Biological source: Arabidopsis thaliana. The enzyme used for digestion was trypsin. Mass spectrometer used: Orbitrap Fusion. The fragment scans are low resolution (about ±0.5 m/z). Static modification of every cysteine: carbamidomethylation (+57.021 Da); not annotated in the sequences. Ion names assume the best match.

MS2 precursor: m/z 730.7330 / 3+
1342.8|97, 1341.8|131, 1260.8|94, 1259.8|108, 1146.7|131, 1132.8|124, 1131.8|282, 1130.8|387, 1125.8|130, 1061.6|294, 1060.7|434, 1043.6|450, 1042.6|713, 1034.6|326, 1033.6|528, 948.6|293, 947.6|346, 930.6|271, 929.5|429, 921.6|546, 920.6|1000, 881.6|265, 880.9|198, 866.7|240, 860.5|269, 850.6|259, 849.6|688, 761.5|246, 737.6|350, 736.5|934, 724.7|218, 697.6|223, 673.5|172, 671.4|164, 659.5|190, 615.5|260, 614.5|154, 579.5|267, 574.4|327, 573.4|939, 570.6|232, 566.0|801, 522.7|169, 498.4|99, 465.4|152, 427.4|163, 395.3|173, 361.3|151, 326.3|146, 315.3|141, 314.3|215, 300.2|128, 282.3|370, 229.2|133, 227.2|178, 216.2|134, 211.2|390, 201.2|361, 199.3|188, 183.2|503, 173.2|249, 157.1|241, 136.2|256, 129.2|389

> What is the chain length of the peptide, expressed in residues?
The peptide has 19 residues.

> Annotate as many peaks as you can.
* 361.3 = y3 +LTK
* 573.4 = y5 +PD
* 736.5 = y6 +Y
* 849.6 = y7 +I
* 920.6 = y8 +A
* 1033.6 = y9 +L
* 1130.8 = y10 +P
* 566.0 = y10^2
* 229.2 = b2 +EV
* 614.5 = b5 +FTH
* 761.5 = b6 +F
* 860.5 = b7 +V
* 947.6 = b8 +S
* 1060.7 = b9 +L
* 579.5 = b10^2 +P
* 1341.8 = b12 +LA
* 671.4 = b12^2
* 129.2 = y1-18
* 211.2 = b2-18
* 929.5 = b8-18
* 1042.6 = b9-18
* 570.6 = b10-18^2
* 201.2 = a2
* 136.2 = imm. Y
* 574.4 = y5 13C
* 737.6 = y6 13C
* 850.6 = y7 13C
* 921.6 = y8 13C
* 930.6 = b8-18 13C
* 1034.6 = y9 13C
* 1043.6 = b9-18 13C
* 1061.6 = b9 13C
* 1131.8 = y10 13C
* 1342.8 = b12 13C

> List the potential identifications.
EVFTHFVSLPLAIYPDLTK
Chance of being right: 99%

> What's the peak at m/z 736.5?
m/z 736.5, ion y6, the last 6 residues (YPDLTK), charge 1+.